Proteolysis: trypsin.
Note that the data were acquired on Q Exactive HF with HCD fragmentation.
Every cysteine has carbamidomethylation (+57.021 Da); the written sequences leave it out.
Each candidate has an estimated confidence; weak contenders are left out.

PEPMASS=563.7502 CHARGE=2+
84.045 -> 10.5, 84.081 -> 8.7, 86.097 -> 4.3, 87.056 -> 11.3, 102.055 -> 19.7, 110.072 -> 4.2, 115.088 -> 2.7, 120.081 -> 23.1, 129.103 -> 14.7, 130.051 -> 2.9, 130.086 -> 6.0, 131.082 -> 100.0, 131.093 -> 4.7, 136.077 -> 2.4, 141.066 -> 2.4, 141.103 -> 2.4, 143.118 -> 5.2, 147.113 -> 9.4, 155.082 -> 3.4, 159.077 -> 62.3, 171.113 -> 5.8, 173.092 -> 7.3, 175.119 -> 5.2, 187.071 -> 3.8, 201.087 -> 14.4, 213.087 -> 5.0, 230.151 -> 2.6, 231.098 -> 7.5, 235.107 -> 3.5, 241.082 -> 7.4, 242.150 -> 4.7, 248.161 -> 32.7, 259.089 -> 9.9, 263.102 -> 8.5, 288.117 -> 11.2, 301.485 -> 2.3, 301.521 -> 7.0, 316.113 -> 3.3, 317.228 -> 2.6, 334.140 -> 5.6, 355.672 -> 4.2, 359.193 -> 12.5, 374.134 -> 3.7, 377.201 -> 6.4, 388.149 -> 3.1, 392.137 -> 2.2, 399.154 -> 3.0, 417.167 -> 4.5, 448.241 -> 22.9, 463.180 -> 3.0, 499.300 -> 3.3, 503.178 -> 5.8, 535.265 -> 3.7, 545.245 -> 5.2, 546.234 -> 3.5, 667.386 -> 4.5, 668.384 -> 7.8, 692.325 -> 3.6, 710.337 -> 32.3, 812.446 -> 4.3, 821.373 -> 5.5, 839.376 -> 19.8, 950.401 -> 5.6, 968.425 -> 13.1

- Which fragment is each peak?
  {"84.05": "imm E-H2O", "84.08": "imm K-NH3", "102.06": "imm E", "120.08": "imm F", "129.10": "y1-H2O", "130.09": "y1-NH3", "131.08": "a2", "141.07": "b2-H2O", "147.11": "y1", "159.08": "b2", "173.09": "internal AE-CO", "187.07": "internal DA", "201.09": "internal AE", "213.09": "internal ET-H2O", "230.15": "y2-H2O", "231.10": "internal ET", "235.11": "internal FD-CO", "248.16": "y2", "263.10": "internal FD", "288.12": "b3", "316.11": "internal DAE", "334.14": "internal FDA", "355.67": "y6++", "359.19": "y3-H2O", "377.20": "y3", "399.15": "b4-H2O", "448.24": "y4", "463.18": "internal EFDA", "692.33": "y6-H2O", "710.34": "y6", "821.37": "y7-H2O", "839.38": "y7", "968.43": "y8"}

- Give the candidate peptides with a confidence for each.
  1) SAEEFDAETK	confident, 99%

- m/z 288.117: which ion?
  Ion b3 is the peak at m/z 288.117: the first 3 residues (SAE), charge 1+.

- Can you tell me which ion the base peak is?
  The ion at m/z 131.082 is a2, corresponding to the first 2 residues (SA), charge 1+, minus CO.

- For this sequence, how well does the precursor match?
  Theory gives m/z 563.7486; the error is then +2.9 ppm.